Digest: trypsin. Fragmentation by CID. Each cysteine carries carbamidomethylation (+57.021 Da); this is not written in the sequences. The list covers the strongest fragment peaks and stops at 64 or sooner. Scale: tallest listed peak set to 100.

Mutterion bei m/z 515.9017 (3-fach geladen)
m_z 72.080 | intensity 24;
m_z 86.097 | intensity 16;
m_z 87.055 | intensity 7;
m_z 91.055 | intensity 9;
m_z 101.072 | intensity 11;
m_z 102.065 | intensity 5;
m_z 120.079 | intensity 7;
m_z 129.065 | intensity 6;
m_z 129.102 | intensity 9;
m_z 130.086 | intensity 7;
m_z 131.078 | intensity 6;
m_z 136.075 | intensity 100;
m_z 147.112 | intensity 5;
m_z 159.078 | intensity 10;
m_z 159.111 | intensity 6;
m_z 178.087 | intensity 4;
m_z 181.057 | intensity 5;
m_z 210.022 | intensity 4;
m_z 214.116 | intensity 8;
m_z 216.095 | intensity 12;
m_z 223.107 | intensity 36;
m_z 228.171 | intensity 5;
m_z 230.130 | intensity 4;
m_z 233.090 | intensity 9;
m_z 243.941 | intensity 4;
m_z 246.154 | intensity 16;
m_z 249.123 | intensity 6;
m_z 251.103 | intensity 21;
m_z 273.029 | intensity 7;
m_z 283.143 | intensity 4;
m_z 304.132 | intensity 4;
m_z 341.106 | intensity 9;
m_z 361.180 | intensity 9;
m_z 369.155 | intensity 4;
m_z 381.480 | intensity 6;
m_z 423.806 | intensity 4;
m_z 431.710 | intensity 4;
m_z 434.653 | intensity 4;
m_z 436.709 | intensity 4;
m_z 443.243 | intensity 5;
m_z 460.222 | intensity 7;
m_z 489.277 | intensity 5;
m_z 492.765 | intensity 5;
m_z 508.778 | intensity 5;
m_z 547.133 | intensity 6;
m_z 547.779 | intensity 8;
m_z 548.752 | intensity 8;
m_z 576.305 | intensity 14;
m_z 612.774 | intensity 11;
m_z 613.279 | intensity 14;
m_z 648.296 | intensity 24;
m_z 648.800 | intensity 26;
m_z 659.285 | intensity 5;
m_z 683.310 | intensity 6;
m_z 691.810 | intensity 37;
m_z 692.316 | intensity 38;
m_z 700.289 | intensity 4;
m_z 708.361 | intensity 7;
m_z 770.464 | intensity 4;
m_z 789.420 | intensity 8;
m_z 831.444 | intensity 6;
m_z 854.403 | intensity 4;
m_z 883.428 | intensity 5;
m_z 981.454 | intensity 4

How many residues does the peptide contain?
Its length is 13 residues.

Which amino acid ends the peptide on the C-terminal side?
It is lysine (K).

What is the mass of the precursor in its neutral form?
First m/z − 1.00728, then × 3: 1544.683 Da.

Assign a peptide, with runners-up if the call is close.
YSAGADDFEKWEK
Match probability: 99%

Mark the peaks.
int AG-CO at 101.072, F immonium at 120.079, int AG at 129.065, y1-H2O at 129.102, y1-NH3 at 130.086, Y immonium at 136.075, y1 at 147.112, int SAG at 216.095, a2 at 223.107, b2-H2O at 233.090, b2 at 251.103, b3-H2O at 304.132, y8²⁺ at 548.752, y10²⁺ at 612.774, y10²⁺ M+1 at 613.279, y11²⁺ at 648.296, y11²⁺ M+1 at 648.800, y12-NH3²⁺ at 683.310, y12²⁺ at 691.810, y12²⁺ M+1 at 692.316, b12²⁺ at 700.289, y7 at 981.454

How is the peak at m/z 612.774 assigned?
Peak m/z 612.774 -> y10²⁺: the last 10 residues (GADDFEKWEK), charge 2+.

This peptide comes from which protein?
Small ribosomal subunit protein uS8 (rps8P, I3R7P4), residues 79 to 91.

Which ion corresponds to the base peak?
m/z 136.075 represents Y immonium, namely the immonium ion of tyrosine.